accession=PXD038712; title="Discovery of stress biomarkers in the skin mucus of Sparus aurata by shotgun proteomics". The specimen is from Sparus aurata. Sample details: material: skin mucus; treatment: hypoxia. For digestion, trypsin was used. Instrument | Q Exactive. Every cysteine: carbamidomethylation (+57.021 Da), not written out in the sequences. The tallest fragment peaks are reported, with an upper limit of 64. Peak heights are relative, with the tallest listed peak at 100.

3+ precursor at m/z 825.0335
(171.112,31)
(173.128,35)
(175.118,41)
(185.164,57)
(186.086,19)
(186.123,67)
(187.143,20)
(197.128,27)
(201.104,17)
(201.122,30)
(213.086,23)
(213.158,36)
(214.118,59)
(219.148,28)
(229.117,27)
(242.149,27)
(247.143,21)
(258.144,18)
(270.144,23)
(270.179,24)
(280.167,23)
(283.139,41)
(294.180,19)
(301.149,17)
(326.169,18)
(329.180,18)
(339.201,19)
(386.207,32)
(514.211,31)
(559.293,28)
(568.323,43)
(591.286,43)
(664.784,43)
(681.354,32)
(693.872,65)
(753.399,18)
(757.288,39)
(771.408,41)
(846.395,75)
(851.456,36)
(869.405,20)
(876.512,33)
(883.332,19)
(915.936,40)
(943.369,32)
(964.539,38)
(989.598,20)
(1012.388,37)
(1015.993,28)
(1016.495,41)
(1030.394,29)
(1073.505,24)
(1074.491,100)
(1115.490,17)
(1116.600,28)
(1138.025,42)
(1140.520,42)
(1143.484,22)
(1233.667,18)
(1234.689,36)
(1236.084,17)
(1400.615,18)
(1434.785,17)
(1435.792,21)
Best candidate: (-17.03)-QRCEAEWSLQGAPMPDSVDWK, probability 90%
Modified residues: cyclisation to pyroglutamate on the N-terminus
Cleavages seen: 7 of 20
Measured neutral mass: 2472.079 Da
Order not fixed by the main ion series: Q1-E6, Q10-G11, P13-M14, P15-K21
What each peak is:
  846.395 y7
  1074.491 y9
  757.288 b6
  943.369 b7
  1030.394 b8
  1143.484 b9
  664.784 b11²⁺
  1012.388 b8-H2O
  1115.490 a9